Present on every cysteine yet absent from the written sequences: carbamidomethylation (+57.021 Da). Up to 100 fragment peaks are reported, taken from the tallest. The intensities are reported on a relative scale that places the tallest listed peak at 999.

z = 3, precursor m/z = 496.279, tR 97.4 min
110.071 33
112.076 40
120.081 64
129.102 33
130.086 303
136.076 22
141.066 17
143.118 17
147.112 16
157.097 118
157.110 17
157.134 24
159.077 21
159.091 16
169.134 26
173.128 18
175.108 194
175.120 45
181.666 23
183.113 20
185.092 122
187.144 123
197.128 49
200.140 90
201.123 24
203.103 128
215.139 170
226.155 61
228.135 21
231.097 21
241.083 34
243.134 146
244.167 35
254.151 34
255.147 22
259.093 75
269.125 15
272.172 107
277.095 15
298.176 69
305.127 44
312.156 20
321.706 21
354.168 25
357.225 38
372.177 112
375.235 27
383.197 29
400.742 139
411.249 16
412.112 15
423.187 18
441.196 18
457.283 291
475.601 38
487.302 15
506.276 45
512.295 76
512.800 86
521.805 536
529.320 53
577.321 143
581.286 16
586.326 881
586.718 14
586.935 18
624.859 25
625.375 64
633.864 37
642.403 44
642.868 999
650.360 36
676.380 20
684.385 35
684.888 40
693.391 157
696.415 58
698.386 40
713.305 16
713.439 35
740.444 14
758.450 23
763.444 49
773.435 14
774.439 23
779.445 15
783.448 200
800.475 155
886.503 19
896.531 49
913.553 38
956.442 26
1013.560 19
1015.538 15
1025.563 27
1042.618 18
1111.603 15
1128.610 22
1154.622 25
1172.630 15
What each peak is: 175.120: y1 | 272.172: y2 | 529.320: y4 | 642.403: y5 | 321.706: y5++ | 713.439: y6 | 357.225: y6++ | 800.475: y7 | 400.742: y7++ | 913.553: y8 | 457.283: y8++ | 521.805: y9++ | 586.326: y10++ | 642.868: y11++ | 693.391: y12++ | 203.103: b2 | 157.110: y1-H2O | 255.147: y2-NH3 | 411.249: y3-NH3 | 512.295: y4-NH3 | 625.375: y5-NH3 | 696.415: y6-NH3 | 783.448: y7-NH3 | 896.531: y8-NH3 | 512.800: y9-H2O++ | 1154.622: y10-NH3 | 577.321: y10-H2O++ | 633.864: y11-H2O++ | 684.385: y12-H2O++ | 185.092: b2-H2O | 298.176: b3-H2O | 175.108: a2 | 141.066: SA-H2O internal | 159.077: SA internal | 173.128: IS-CO internal | 183.113: IS-H2O internal | 187.144: TL-CO internal | 197.128: TL-H2O internal | 201.123: IS internal | 215.139: TL internal | 231.097: EE-CO internal | 241.083: EE-H2O internal | 243.134: LE internal | 259.093: EE internal | 354.168: LEE-H2O internal | 372.177: LEE internal | 684.888: y12-H2O++ isotope
Best hit: TTLEEISALTRPR, 0.99
Modifications: none
Calculated mass: 1485.8151 Da
Matched intensity: 77%
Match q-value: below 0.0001
From protein: Transketolase (tkt, P9WG25)
Location: 2-14
Measured neutral mass: 1485.815 Da
Probable co-eluting peptide: IAEHEMPGLMSLR/3 at m/z 495.25, with 375.235: y3 | 506.276: y4 | 676.380: y6 | 773.435: y7

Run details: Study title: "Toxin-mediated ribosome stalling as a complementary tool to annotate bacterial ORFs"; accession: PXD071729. The specimen is from Mycobacterium tuberculosis H37Rv. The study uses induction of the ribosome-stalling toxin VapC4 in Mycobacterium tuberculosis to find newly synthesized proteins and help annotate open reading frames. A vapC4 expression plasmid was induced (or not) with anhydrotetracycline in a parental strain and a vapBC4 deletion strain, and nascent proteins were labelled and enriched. The peptides result from digestion with trypsin. Mass spectrometer used: Orbitrap Eclipse.